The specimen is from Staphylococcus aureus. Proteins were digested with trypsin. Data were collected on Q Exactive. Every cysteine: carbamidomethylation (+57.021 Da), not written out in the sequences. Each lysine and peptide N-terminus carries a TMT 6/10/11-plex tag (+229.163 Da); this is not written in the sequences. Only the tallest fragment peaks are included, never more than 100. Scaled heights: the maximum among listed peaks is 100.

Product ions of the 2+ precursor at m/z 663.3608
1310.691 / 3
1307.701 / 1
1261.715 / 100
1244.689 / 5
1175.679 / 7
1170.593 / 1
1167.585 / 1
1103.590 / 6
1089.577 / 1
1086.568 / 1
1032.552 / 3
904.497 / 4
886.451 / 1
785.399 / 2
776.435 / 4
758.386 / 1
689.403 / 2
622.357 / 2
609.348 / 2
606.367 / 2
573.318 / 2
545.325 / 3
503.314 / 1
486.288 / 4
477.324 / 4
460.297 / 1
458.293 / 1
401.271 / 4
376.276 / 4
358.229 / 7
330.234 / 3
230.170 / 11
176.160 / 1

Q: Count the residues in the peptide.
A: The peptide is 7 residues long.

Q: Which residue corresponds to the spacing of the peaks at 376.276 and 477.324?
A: Gap 101.048: threonine (T), residue mass 101.048.

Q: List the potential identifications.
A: QQSM[Oxidation]ETK
Posterior probability: 99%

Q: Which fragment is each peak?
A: 376.276 y1; 477.324 y2; 606.367 y3; 358.229 b1; 486.288 b2; 573.318 b3; 460.297 y2-17; 689.403 y4-64; 776.435 y5-64; 904.497 y6-64; 785.399 b5-64; 886.451 b6-64; 330.234 a1; 458.293 a2; 545.325 a3; 230.170 cleaved tag